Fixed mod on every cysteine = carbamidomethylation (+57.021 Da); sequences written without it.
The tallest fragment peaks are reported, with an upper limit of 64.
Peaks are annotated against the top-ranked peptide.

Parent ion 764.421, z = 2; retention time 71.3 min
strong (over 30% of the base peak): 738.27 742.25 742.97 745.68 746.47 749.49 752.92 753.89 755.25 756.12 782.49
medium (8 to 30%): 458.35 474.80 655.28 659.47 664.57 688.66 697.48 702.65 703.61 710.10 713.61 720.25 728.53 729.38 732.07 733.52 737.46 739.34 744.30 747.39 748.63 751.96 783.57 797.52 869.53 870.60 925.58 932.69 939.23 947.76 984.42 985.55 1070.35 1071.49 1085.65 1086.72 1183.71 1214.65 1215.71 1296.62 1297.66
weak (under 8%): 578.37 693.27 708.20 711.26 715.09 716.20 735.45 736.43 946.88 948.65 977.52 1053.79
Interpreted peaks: 458.35 [y_4], 659.47 [b_6], 664.57 [y_12 2+], 708.20 [y_13 2+], 746.47 [b_7], 747.39 [b_7 iso1], 755.25 [p-H2O 2+], 782.49 [y_7], 783.57 [y_7 iso1], 869.53 [y_8], 870.60 [y_8 iso1], 984.42 [y_9], 985.55 [y_9 iso1], 1070.35 [b_10], 1071.49 [b_10 iso1], 1085.65 [y_10], 1086.72 [y_10 iso1], 1183.71 [b_11], 1214.65 [y_11], 1215.71 [y_11 iso1], 1296.62 [b_12], 1297.66 [b_12 iso1]
Leading candidate: ISIETDSPNILIGR
Probability correct: 99%
Molecular formula: C66H114N18O23
Calculated mass: 1526.8304 Da
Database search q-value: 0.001
Organism: Borreliella burgdorferi
Precursor neutral mass: 1526.827 Da

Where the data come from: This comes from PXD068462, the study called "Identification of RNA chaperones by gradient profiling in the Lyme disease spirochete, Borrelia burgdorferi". The sample is from Borreliella burgdorferi. Gradient profiling of Borrelia burgdorferi lysate on a glycerol gradient to find RNA-binding proteins that co-sediment with small RNAs and nascent mRNAs. Proteins in each gradient fraction of one lysate were identified by label-free LC-MS/MS; candidate proteins were then tested for RNA chaperone activity in vitro. Experimental condition: run type: fraction series; strain: B31-5A4; material: cell lysate; medium: BSK-II medium; extract: glycerol gradient 10-40% fraction; fraction: fraction 7. The peptides come from proteins digested with trypsin. Note that the data were acquired on LTQ Orbitrap Velos with CID fragmentation. Low-resolution MS/MS; allow 0.5 m/z on fragment masses.